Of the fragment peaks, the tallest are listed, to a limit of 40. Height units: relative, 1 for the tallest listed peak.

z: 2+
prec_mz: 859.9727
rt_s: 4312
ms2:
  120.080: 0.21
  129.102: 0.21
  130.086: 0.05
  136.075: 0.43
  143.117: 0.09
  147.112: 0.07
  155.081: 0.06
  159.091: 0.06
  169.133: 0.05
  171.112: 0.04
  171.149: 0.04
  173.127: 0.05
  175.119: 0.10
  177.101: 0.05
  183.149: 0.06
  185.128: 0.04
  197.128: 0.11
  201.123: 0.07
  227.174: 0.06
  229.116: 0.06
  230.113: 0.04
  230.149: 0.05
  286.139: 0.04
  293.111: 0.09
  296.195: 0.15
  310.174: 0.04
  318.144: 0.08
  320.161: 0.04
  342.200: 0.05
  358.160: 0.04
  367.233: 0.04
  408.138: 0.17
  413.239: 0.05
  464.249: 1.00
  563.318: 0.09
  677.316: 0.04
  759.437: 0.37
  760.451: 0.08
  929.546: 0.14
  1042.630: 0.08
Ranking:
- GVYEDLLAVPVVPGYK: very strong
Modifications: none | Molecular formula: C82H127N17O23 | Theoretical neutral mass: 1717.9291 Da | Error: +1.0 ppm | Explained intensity: 83% | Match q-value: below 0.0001 | Source protein: proline--tRNA ligase (PTTT1_LOCUS33658, A0A8J9SD22) | Location: 159-174 | Measured neutral mass: 1717.931 Da | Stretches of unproven order: G1-Y3, E4-L6, A8-V9, P10-V11, P13-G14
Assignments:
ion	m/z
y1	147.112
y2	310.174
y4	464.249
y5	563.318
y7	759.437
y9	929.546
y10	1042.630
b3	320.161
b6	677.316
y1-NH3	130.086
a2	129.102
int(AV-CO)	143.117
int(PG)	155.081
int(VP-CO)	169.133
int(AV)	171.112
int(LA)	185.128
int(VP)	197.128
int(DL-CO)	201.123
int(LL)	227.174
int(DL)	229.116
int(YE)	293.111
int(VPV)	296.195
int(PGY)	318.144
int(DLL)	342.200
int(EDL)	358.160
int(AVPV)	367.233
int(YED)	408.138
int(DLLA)	413.239
imm(Y)	136.075

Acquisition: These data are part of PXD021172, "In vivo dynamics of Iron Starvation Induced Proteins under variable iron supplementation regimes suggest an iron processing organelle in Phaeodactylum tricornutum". Organism: Phaeodactylum tricornutum. Recorded for this sample: material: cells. Proteins were subjected to digestion with trypsin. Instrument of acquisition: Q Exactive Plus.